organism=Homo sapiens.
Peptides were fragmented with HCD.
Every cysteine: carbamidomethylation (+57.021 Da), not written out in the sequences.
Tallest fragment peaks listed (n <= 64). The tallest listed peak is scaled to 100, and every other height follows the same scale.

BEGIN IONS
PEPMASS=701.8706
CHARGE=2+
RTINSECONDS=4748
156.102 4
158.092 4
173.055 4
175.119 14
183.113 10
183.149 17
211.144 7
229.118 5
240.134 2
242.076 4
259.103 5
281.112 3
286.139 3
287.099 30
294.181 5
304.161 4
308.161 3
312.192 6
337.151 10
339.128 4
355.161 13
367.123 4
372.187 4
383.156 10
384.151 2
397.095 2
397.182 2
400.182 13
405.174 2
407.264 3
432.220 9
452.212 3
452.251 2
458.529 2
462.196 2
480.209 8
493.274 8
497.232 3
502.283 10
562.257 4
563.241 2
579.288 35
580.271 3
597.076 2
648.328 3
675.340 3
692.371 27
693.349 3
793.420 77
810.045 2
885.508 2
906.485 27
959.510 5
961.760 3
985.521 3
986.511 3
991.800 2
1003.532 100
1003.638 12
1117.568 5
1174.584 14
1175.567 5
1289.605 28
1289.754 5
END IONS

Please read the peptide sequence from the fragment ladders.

Precursor neutral mass is 1401.727 Da (m/z 701.8706, charge state 2+).

y ions in order from the C-terminus, measured from water plus a proton (19.018):
y1 175.119: +156.101 = R
y2 304.161: +129.042 = E
y3 432.220: +128.059 = Q
y4 579.288: +147.068 = F
y5 692.371: +113.083 = L/I
y6 793.420: +101.049 = T
MH+ - last y ion: 609.31 = a gap of unknown composition

b ions read from the N-terminal end; the starting point is a proton (1.007):
b2 229.118: +228.111 = a gap, perhaps D + L/I, or E + V, or M + P
b3 286.139: +57.021 = G
b4 400.182: +114.043 = N
b5 497.232: +97.050 = P

Given the precursor mass, the b ion at 497.232 and the y ion at 793.420 break bonds that are 113.09 apart: L/I

These singly charged ions give only part of the sequence: [228.111 Da]GNPLTLFQER. Read L as L or I.

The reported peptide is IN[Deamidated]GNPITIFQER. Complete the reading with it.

Gap 228.111 -> IN[Deamidated] (228.111)
Its calculated mass is 1401.725 Da, and the precursor gives 1401.727.

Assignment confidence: confident, 99%
Ions assigned: y1 +R 175.119; y2 +E 304.161; y3 +Q 432.220; y4 +F 579.288; y5 +I 692.371; y6 +T 793.420; y8^2 +PI 502.283; b2 +IN[Deamidated] 229.118; b3 +G 286.139; b4 +N 400.182; b5 +P 497.232; y1-17 158.092; y4-17 562.257; y5-17 675.340; y8-18^2 493.274; b4-17 383.156; b5-17 480.209; a4 372.187; parent-17^2 693.349; internal-N[Deamidated]GN 287.099; internal-PIT-18 294.181; internal-PIT 312.192; internal-N[Deamidated]GNP 384.151; internal-FQE 405.174